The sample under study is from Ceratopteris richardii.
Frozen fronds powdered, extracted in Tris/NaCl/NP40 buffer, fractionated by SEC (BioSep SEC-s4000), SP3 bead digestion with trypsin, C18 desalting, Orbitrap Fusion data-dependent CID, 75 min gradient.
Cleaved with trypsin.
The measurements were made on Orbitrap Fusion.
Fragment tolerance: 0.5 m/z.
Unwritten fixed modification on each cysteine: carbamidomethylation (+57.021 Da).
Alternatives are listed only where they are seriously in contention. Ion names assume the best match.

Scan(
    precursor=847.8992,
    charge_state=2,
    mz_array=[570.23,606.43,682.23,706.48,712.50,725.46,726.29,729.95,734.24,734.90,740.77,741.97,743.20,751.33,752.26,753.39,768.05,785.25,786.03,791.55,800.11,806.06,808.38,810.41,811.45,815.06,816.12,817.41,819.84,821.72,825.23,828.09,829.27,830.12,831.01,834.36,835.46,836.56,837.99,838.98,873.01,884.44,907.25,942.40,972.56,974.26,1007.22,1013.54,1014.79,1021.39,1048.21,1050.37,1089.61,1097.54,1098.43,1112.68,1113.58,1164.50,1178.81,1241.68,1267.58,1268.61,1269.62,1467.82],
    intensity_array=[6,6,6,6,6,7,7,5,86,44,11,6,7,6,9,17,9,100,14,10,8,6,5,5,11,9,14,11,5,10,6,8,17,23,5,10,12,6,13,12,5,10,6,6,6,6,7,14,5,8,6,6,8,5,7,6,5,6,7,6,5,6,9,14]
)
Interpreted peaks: 606.43 -> y6; 753.39 -> y7 +F; 884.44 -> y8 +M; 1013.54 -> y9 +E; 1112.68 -> y10 +V; 1241.68 -> y11 +E; 1467.82 -> y13 +PE; 734.24 -> y13(2+); 791.55 -> y14(2+) +N; 811.45 -> b7; 942.40 -> b8 +M; 1089.61 -> b9 +F; 1113.58 -> y10 iso1
Top hit: INPEEVEMFADTTAK - high
Molecular formula: C73H115N17O27S
Calculated mass: 1693.7869 Da
Species: Ceratopteris richardii